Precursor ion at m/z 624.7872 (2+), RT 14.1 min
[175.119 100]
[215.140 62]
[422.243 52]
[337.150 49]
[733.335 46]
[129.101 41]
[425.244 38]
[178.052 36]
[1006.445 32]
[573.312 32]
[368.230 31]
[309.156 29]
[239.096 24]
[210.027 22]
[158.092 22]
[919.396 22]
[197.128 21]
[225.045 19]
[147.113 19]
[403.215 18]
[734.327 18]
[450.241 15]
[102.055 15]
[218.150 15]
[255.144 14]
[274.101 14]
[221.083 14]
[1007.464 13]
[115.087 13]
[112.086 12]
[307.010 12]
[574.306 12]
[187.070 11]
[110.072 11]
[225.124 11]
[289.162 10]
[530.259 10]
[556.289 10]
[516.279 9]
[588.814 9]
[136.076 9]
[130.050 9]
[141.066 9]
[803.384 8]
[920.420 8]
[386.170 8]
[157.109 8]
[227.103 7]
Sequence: ELSGEC(cam)GLNNR
Reliability: almost certain
Theoretical neutral mass: 1247.5564 Da; Mass error: +2.7 ppm; Bond coverage: 8 of 10; From protein: Tuberin (Tsc2, Q61037)
What each peak is: y1 at 175.119, a2 at 215.140, y6 at 733.335, y9 at 1006.445, y5 at 573.312, y1-17 at 158.092, y8 at 919.396, y3 at 403.215, y6 M+1 at 734.327, a1 at 102.055, SGE internal at 274.101, y9 M+1 at 1007.464, Imm-R-17 at 112.086, y5 M+1 at 574.306, b2-18 at 225.124, y2 at 289.162, y5-17 at 556.289, y4 at 516.279, y3-17 at 386.170, y1-18 at 157.109

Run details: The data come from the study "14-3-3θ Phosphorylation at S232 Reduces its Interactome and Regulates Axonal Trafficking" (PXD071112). The specimen is from Mus musculus. Conditions of this sample: material: cerebral cortex; genotype: Cre control; sex: male; time: 3 months of age; extract: anti-14-3-3θ immunoprecipitation. Digested with trypsin. Fragmentation was carried out by HCD, with LTQ Orbitrap Velos as the instrument.